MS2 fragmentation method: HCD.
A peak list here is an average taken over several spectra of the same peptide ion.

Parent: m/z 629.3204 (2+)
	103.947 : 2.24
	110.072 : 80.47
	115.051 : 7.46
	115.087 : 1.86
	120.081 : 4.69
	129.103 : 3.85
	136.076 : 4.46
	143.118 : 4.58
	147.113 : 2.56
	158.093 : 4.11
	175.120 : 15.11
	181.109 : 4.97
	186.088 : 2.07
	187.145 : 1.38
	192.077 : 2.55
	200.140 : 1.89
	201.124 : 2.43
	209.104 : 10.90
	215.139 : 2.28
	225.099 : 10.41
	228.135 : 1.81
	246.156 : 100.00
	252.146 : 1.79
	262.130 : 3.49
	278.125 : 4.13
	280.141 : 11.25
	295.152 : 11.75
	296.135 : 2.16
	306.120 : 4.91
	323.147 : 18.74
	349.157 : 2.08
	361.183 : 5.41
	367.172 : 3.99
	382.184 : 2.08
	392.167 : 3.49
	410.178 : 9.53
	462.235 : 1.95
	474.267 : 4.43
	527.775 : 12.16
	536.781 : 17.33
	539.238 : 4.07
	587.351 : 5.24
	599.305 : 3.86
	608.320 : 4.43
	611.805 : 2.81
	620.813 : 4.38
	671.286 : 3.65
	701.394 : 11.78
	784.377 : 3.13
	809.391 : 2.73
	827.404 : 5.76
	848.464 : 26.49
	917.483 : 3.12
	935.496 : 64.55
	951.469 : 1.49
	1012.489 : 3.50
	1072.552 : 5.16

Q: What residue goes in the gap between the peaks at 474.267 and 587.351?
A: It works out to 113.084, which fits leucine or isoleucine (L/I) (residue mass 113.084).

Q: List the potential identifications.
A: (+43.01)-AAHSFNLLDAR
Match probability: 99%
Alternative assignments: none

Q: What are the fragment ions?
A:
- 110.072: imm H
- 115.051: b1
- 120.081: imm F
- 158.093: a2
- 175.120: y1
- 181.109: AH-CO internal
- 186.088: b2
- 200.140: NL-CO internal
- 209.104: AH internal
- 225.099: HS internal
- 228.135: NL internal
- 246.156: y2
- 278.125: AHS-H2O internal
- 295.152: a3
- 296.135: AHS internal
- 323.147: b3
- 349.157: SFN internal
- 361.183: y3
- 382.184: a4
- 392.167: b4-H2O
- 410.178: b4
- 462.235: SFNL internal
- 474.267: y4
- 527.775: y9-H2O++
- 536.781: y9++
- 539.238: b5-H2O
- 587.351: y5
- 620.813: parent-NH3++
- 671.286: b6
- 701.394: y6
- 784.377: b7
- 848.464: y7
- 917.483: y8-H2O
- 935.496: y8
- 1012.489: b9
- 1072.552: y9

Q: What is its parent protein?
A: Glycine--tRNA ligase alpha subunit (glyQ, P00960), residues 251 to 261.

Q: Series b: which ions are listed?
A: b1, b2, b3, b4, b6, b7 and b9.